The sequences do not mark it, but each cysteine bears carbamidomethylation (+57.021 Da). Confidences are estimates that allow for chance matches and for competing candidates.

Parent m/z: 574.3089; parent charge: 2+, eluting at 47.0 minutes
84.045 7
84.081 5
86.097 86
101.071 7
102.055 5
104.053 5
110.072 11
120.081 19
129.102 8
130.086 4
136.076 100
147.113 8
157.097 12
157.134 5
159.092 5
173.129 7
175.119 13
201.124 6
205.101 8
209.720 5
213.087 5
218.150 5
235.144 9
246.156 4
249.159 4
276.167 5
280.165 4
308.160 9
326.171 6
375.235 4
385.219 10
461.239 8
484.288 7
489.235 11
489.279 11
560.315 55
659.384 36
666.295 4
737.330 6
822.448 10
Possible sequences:
1. [-17.0265]-QTLYVANVTR	99%
PTMs: cyclisation to pyroglutamate on the N-terminus; Elemental formula: C51H82N14O16; Matched intensity: 72%; Protein match: oligopeptidase A (dcp, Q0KBW6); Organism: Cupriavidus necator; Observed mass: 1146.603 Da
Fragment ions:
| m/z | ion |
|---|---|
| 84.045 | a1 |
| 86.097 | immonium L/I |
| 101.071 | immonium Q |
| 136.076 | immonium Y |
| 173.129 | internal-VT-CO |
| 175.119 | y1 |
| 201.124 | internal-VT |
| 213.087 | b2 |
| 276.167 | y2 |
| 308.160 | b3-H2O |
| 326.171 | b3 |
| 375.235 | y3 |
| 461.239 | a4 |
| 489.235 | b4 |
| 489.279 | y4 |
| 560.315 | y5 |
| 659.384 | y6 |
| 822.448 | y7 |

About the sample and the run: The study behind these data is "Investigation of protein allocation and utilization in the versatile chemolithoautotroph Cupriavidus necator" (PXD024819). Sample source (organism): Cupriavidus necator H16. Conditions of this sample: strain: H16 (DSM 428); genome: GCA_000009285.2; material: whole cells; setting: chemostat steady state; medium: minimal medium, ammonium limitation (fructose carbon source); dilution rate: 0.20 per hour. The proteins underwent trypsin digestion. Data were collected with HCD fragmentation on Q Exactive HF.